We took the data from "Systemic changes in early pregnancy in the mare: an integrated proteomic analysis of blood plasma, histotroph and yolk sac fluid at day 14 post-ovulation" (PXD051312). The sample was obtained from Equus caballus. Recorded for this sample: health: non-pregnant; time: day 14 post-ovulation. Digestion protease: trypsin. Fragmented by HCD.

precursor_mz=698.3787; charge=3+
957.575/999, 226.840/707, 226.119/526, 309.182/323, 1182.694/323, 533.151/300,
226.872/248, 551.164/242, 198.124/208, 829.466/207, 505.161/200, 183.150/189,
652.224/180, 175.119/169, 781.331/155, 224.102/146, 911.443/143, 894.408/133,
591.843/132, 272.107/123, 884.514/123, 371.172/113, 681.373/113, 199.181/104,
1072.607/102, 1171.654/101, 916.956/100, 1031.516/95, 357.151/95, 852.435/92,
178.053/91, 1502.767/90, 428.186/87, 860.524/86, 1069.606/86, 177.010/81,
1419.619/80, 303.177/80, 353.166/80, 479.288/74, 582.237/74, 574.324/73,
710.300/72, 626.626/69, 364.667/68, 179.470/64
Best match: C[+39.9949]KVNNQALPQPIERTITK
Conf.: tentative, 40%
Matched peaks: 860.524 y7, 957.575 y8, 479.288 y8++, 1182.694 y10, 591.843 y10++, 272.107 b2, 371.172 b3, 911.443 b8, 353.166 b3-H2O, 582.237 b5-NH3, 710.300 b6-NH3, 781.331 b7-NH3, 894.408 b8-NH3, 357.151 int. NNQ, 428.186 int. NNQA